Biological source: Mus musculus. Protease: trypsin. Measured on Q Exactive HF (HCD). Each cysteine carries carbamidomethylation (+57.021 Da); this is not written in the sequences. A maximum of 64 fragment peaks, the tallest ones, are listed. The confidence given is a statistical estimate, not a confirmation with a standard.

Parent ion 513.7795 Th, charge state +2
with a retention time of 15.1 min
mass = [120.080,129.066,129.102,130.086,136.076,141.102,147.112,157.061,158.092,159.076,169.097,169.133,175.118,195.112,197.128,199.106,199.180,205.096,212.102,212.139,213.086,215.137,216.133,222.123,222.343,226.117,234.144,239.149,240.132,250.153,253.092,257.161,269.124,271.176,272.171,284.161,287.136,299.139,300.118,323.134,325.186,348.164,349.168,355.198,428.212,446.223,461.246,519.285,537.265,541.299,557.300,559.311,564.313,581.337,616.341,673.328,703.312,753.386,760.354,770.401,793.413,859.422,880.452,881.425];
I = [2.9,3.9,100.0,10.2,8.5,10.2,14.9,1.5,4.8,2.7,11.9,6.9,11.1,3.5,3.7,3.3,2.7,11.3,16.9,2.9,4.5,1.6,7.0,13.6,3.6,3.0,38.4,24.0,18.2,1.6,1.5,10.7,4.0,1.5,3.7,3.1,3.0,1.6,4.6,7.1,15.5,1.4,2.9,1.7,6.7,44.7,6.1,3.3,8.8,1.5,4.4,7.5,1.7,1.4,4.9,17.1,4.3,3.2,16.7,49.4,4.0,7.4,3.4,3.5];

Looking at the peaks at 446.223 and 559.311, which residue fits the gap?
The separation is 113.088, consistent with leucine or isoleucine (L/I) at residue mass 113.084.

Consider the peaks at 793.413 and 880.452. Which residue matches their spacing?
A difference of 87.039 is observed; it matches serine (S), residue mass 87.032.

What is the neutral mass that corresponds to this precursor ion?
By the relation M = (m/z − 1.00728) × 2, M is 1025.544 Da.

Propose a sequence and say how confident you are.
#1 KQPNLPDSK, probability 0.99

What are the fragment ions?
y1-H2O: 129.102
y1-NH3: 130.086
y1: 147.112
int PN: 212.102
int PD: 213.086
y2-H2O: 216.133
b4-NH3^2: 226.117
y2: 234.144
b2-H2O: 239.149
b2-NH3: 240.132
b2: 257.161
int PDS: 300.118
int PNL: 325.186
y3: 349.168
y4-H2O: 428.212
y4: 446.223
int PNLPD: 537.265
y5-H2O: 541.299
y5: 559.311
b5-NH3: 564.313
b5: 581.337
y7-NH3: 753.386
y7: 770.401
b7: 793.413
b8: 880.452
y8-NH3: 881.425

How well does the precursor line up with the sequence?
The calculated m/z is 513.7826, so the error is -5.9 ppm.

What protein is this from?
ATPase family gene 2 protein homolog A (Afg2a, Q3UMC0), residues 582 to 590.